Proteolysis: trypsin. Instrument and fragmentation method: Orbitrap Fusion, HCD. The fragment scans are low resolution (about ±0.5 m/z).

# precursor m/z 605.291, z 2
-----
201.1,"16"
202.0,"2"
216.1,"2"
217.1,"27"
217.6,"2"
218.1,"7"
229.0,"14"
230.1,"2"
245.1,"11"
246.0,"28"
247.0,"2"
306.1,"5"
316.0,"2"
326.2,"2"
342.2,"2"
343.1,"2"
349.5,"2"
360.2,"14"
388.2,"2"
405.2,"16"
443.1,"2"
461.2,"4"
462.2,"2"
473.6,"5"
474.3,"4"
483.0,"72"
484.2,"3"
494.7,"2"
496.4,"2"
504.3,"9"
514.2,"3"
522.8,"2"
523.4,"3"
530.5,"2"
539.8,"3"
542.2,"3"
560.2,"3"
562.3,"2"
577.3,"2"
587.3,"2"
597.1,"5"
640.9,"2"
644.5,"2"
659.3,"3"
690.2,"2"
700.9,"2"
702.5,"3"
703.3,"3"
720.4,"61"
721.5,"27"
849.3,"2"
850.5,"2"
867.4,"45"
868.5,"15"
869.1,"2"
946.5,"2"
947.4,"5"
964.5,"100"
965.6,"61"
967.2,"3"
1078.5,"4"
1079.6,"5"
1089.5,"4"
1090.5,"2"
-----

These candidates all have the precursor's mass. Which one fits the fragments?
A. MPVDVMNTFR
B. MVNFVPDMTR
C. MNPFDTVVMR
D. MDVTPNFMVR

Choice C, MNPFDTVVMR.

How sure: secure
Fragment matches:
b2-NH3 229.0
b2 246.0
y2 306.1
b3-NH3 326.2
b3 343.1
y3-NH3 388.2
y3 405.2
y8++ 483.0
y4 504.3
y9++ 539.8
y6 720.4
y6 isotope 721.5
y7 867.4
y7 isotope 868.5
y8-H2O 946.5
y8-NH3 947.4
y8 964.5
y8 isotope 965.6
y9 1078.5